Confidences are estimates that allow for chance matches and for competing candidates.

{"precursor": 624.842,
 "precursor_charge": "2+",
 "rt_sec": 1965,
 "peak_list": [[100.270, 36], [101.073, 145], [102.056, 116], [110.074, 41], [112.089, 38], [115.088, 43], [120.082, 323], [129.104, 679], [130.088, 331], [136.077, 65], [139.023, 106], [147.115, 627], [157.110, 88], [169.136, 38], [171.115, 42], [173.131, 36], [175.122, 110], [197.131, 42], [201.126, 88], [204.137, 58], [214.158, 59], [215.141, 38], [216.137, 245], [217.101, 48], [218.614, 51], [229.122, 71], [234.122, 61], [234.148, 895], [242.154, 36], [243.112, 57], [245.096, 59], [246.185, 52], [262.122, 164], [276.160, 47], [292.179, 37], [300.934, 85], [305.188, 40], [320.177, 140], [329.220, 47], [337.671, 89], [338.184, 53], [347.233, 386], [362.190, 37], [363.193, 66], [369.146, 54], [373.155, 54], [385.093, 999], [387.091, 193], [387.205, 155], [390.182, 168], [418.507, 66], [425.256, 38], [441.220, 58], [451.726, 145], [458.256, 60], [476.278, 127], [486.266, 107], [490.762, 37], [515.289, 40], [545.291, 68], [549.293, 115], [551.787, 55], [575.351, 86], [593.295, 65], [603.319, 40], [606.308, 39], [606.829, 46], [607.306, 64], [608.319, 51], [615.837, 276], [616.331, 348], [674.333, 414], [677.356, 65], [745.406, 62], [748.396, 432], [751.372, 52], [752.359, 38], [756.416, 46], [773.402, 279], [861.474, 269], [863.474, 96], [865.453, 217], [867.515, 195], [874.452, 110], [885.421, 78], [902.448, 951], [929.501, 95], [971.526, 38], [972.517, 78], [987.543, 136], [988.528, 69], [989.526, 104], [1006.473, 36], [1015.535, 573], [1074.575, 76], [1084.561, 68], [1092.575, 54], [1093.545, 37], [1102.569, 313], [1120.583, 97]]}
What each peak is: y1 +K at 147.12; y2 +S at 234.15; y3 +L at 347.23; y4 +E at 476.28; y5 +V at 575.35; y8 +PQE at 929.50; y9 +Y at 1092.58; b2 +RY at 320.18; b4 +PQ at 545.29; b5 +E at 674.33; b5++ at 337.67; b6 +V at 773.40; b6++ at 387.21; b7 +E at 902.45; b7++ at 451.73; b8 +L at 1015.54; b9 +S at 1102.57; b9++ at 551.79; y1-H2O at 129.10; y1-NH3 at 130.09; y2-H2O at 216.14; y3-H2O at 329.22; b7-NH3 at 885.42; b9-H2O at 1084.56; a2 at 292.18; a6 at 745.41; a7 at 874.45; a8 at 987.54; a9 at 1074.58; parent-H2O++ at 615.84; parent-NH3++ at 616.33; int LS-CO at 173.13; int LS at 201.13; int EV at 229.12; Imm-Q at 101.07; Imm-E at 102.06; Imm-R-NH3 at 112.09; Imm-Y at 136.08
Proposed sequence: RYPQEVELSK, very high, 99%
Modified residues: none
Molecular formula: C55H89N15O18
Bonds covered: 8 of 9
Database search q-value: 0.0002
From protein: Putative 3-methyladenine DNA glycosylase (RAK27_05060, A0AAW9JWZ4)
Observed mass: 1247.669 Da
Probable co-eluting peptide: FNQIAQSSEVK [z=2] - y2 at 246.19; b2 at 262.12; b3 at 390.18; y5 at 549.29; y6 at 677.36; y7 at 748.40; y8 at 861.47

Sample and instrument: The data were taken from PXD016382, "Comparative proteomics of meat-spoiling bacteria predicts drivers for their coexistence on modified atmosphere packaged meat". The sample: material: bacterial cells; medium: meat simulation medium; time: exponential growth phase. Proteolysis: trypsin. Spectra were recorded on Q Exactive HF-X using HCD fragmentation.